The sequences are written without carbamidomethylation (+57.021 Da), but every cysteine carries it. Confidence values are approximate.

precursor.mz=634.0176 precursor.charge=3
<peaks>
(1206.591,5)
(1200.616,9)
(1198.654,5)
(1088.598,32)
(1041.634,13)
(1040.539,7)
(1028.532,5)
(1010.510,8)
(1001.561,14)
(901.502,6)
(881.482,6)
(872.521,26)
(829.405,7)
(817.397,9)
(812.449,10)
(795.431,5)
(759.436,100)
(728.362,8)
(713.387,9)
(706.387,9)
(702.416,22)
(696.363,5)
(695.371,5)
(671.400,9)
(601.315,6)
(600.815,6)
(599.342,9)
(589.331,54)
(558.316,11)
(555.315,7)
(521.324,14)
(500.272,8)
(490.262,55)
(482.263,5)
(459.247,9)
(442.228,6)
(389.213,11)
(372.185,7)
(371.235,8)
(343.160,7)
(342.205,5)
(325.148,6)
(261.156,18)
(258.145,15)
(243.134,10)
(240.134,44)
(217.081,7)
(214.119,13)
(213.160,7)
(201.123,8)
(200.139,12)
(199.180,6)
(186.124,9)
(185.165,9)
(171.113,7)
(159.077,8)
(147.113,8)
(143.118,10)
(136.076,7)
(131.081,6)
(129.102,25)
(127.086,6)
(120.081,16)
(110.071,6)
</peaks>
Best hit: GTVIEVNVSELGLVTQGGK
Reliability: firm
Calculated mass: 1899.0313 Da
Error: -0.2 ppm
From protein: Ribosome biogenesis protein NSA2 homolog (NSA2, O95478)
Protein's organism: Homo sapiens
Neutral mass: 1899.031 Da
Order taken from the database: G1-T2, I4-E5
Interpreted peaks: 759.436 [y8]; 490.262 [y5]; 589.331 [y6]; 240.134 [b3-H2O]; 1088.598 [y11]; 872.521 [y9]; 129.102 [y1-H2O]; 702.416 [y7]; 261.156 [y3]; 258.145 [b3]; 1001.561 [y10]; 214.119 [internal VN]; 389.213 [y4]; 243.134 [internal IE]; 812.449 [b8]; 143.118 [internal LG-CO]; 185.165 [internal VI-CO]; 599.342 [b6]; 186.124 [y2-H2O]; 713.387 [b7]; 159.077 [b2]; 201.123 [internal TV]; 500.272 [b5]; 147.113 [y1]; 1010.510 [b10-H2O]; 213.160 [internal VI]; 171.113 [internal LG]; 217.081 [internal SE]; 372.185 [y4-NH3]; 343.160 [internal EVN]; 881.482 [b9-H2O]; 131.081 [y3^2+]; 442.228 [internal EVNV]; 325.148 [internal EVN-H2O]; 342.205 [internal VIE]; 696.363 [b7-NH3]; 695.371 [b7-H2O]; 1028.532 [b10]; 795.431 [b8-NH3]; 482.263 [b5-H2O]

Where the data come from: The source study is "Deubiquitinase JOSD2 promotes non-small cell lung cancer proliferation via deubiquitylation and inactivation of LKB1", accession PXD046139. Species: Homo sapiens. Conditions of this sample: material: cell lysate affinity pull-down. Proteins were cut into peptides with trypsin. Peptides were fragmented with HCD and the spectra were recorded on Q Exactive Plus.